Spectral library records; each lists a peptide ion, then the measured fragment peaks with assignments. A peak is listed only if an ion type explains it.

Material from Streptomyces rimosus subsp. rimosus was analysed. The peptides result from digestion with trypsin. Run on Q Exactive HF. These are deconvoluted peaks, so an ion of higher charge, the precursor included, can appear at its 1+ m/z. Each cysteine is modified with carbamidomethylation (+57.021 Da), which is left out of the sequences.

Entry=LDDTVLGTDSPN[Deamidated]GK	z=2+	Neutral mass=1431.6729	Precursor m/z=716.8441
idx	Ion m/z	relative abundance	annotation
1	1319.605	5	y13
2	1204.568	12	y12
3	988.498	24	y10
4	889.428	100	y9
5	871.417	13	y9-H2O
6	776.344	93	y8
7	758.334	18	y8-H2O
8	719.322	13	y7
9	618.275	12	y6
10	544.263	18	b5
11	526.253	18	b5-H2O
12	516.267	13	a5
13	503.247	35	y5
14	485.237	8	y5-H2O
15	445.193	26	b4
16	431.179	14	int. DDTV
17	427.183	41	b4-H2O
18	416.214	82	y4
19	398.204	21	y4-H2O
20	344.146	25	b3
21	332.110	16	int. DDT
22	319.162	14	y3
23	316.152	9	a3
24	314.099	20	int. DDT-H2O
25	229.119	21	b2
26	217.083	15	int. DT
27	213.160	6	int. VL
28	204.135	24	y2
29	201.124	20	a2
30	199.072	5	int. DT-H2O
31	185.165	6	int. VL-CO
32	147.113	6	y1
33	129.103	10	y1-H2O
Confidence: near certain

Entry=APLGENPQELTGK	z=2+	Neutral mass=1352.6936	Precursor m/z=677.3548
idx	Ion m/z	relative abundance	annotation
1	1282.667	65	y12
2	1185.613	50	y11
3	1072.528	100	y10
4	1015.501	12	y9
5	886.464	36	y8
6	772.423	86	y7
7	582.289	24	b6
8	468.251	18	b5
9	418.266	15	y4
10	397.208	14	int. PLGE
11	355.163	10	int. PQE
12	339.204	13	b4
13	305.183	36	y3
14	282.182	13	b3
15	268.166	10	int. PLG
16	243.135	19	int. EL
17	226.119	12	int. PQ
18	215.140	18	int. LT
19	211.145	23	int. PL
20	204.135	30	y2
21	186.124	23	y2-H2O
22	183.150	33	int. PL-CO
23	169.098	97	b2
24	147.113	27	y1
25	141.103	79	a2
26	129.103	31	y1-H2O
27	102.056	15	immonium E
28	101.072	37	immonium Q
Confidence: near certain